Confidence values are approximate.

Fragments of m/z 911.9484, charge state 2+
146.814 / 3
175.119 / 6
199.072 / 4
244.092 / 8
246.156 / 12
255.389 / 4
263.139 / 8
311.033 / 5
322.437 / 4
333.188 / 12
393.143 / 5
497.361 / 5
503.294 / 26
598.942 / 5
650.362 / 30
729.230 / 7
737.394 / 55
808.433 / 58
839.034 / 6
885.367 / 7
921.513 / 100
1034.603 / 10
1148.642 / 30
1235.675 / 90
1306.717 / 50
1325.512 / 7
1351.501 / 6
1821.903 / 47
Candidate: GDTDQASNILASFGLSAR
Confidence: very strong, 99%
Formula: C76H123N23O29
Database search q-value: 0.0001
Order not fixed by the main ion series: G1-Q5, G14-L15
Peaks accounted for:
146.814 / 3 = ?
175.119 / 6 = y1
199.072 / 4 = ?
244.092 / 8 = int(DQ)
246.156 / 12 = y2
255.389 / 4 = ?
263.139 / 8 = ?
311.033 / 5 = ?
322.437 / 4 = ?
333.188 / 12 = y3
393.143 / 5 = ?
497.361 / 5 = ?
503.294 / 26 = y5
598.942 / 5 = ?
650.362 / 30 = y6
729.230 / 7 = ?
737.394 / 55 = y7
808.433 / 58 = y8
839.034 / 6 = ?
885.367 / 7 = ?
921.513 / 100 = y9
1034.603 / 10 = y10
1148.642 / 30 = y11
1235.675 / 90 = y12
1306.717 / 50 = y13
1325.512 / 7 = ?
1351.501 / 6 = ?
1821.903 / 47 = ?

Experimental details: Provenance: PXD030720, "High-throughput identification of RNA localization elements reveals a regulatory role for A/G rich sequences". Material from Mus musculus was analysed. The sample: material: RNA pull-down eluate from differentiated neuronal cell lysate; extract: desthiobiotinylated RNA affinity purification. The protein sample was treated with trypsin for digestion. Instrument = Q Exactive HF. Fragment m/z values are singly charged equivalents where a charge could be assigned, and as recorded otherwise.